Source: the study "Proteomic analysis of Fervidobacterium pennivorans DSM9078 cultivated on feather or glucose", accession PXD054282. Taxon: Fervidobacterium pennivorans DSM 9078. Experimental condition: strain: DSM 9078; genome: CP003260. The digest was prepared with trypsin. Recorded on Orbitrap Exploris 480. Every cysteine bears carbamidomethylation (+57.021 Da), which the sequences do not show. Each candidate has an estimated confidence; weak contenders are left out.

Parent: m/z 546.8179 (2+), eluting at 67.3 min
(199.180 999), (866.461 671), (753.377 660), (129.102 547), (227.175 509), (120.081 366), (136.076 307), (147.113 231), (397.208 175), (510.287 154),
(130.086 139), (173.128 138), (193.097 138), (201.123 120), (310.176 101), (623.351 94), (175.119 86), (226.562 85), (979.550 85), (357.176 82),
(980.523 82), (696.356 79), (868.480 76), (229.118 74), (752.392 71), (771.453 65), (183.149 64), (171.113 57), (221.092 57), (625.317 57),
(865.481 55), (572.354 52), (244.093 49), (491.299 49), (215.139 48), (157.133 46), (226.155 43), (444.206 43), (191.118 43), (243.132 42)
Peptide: LLIGADLSYK
Assignment confidence: almost certain
Elemental formula: C51H85N11O15
Precursor mass error: -1.3 ppm
Protein match: Permease (Ferpe_0398, H9UAJ5)
Precursor neutral mass: 1091.621 Da
Residues the ladder does not order: none
Peak labels:
147.113 y1 +K
310.176 y2 +Y
397.208 y3 +S
510.287 y4 +L
625.317 y5 +D
696.356 y6 +A
753.377 y7 +G
866.461 y8 +I
979.550 y9 +L
227.175 b2 +LL
129.102 y1-H2O
130.086 y1-NH3
199.180 a2
171.113 int(IG)
173.128 int(LS-CO)
201.123 int(LS)
229.118 int(DL)
244.093 int(GAD)
357.176 int(IGAD)
136.076 immonium Y